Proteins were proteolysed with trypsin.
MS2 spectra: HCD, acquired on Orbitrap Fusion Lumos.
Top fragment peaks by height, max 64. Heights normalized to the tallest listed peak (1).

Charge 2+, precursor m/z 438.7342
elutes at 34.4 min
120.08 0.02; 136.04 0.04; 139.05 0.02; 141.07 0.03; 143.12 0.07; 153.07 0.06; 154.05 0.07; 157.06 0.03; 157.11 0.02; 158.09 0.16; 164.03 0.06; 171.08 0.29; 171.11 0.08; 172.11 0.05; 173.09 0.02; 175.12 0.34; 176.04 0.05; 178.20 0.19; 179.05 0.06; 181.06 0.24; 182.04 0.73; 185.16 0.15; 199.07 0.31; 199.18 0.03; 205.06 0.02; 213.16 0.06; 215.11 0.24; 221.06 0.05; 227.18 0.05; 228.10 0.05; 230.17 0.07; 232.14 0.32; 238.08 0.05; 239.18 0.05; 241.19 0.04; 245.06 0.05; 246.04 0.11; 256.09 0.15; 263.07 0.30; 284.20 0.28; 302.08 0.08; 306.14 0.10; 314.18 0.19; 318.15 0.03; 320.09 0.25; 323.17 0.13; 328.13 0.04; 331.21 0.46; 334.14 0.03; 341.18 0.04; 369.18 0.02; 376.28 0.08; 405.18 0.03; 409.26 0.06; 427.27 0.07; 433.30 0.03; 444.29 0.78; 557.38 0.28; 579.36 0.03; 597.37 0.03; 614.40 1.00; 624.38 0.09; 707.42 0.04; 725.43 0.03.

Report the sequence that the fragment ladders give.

Precursor at m/z 438.7342 and 2+, hence neutral mass 875.454 Da.

From a start of water plus a proton (19.018), the y ions read from the C-terminal end:
y1 175.12: +156.10 = R
y2 232.14: +57.02 = G
y3 331.21: +99.07 = V
y4 444.29: +113.08 = L/I
y5 557.38: +113.09 = L/I
y6 614.40: +57.02 = G
From the last y ion to the whole peptide (MH+): 262.06 = possibly D + M(+15.99), or M + M

b-ion ladder, read starting at the N-terminus, from a single proton (1.007):
b2 263.07: +262.06 = possibly D + M(+15.99), or M + M
b3 320.09: +57.02 = G

So far the sequence reads <gap 262.06>GLLVGR, with masses in place of the unread parts. L = Leu or Ile.

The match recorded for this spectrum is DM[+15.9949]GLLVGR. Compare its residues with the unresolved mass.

DM[+15.9949] accounts for the 262.06 gap (calc. 262.062).
The peptide's calculated mass is 875.453 Da.

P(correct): 0.99
Peak annotations: int GL-CO 143.12 | y1-H2O 157.11 | y1-NH3 158.09 | int GL 171.11 | y1 175.12 | int LV-CO 185.16 | b2-CH4SO 199.07 | int LL-CO 199.18 | int M[+15.9949]G 205.06 | int LV 213.16 | y2-NH3 215.11 | int LL 227.18 | y2 232.14 | b2-H2O 245.06 | b3-CH4SO 256.09 | b2 263.07 | int GLL 284.20 | b3-H2O 302.08 | y3-NH3 314.18 | int M[+15.9949]GL 318.15 | b3 320.09 | y3 331.21 | b4-CH4SO 369.18 | y4-NH3 427.27 | y4 444.29 | y5 557.38 | y6-NH3 597.37 | y6 614.40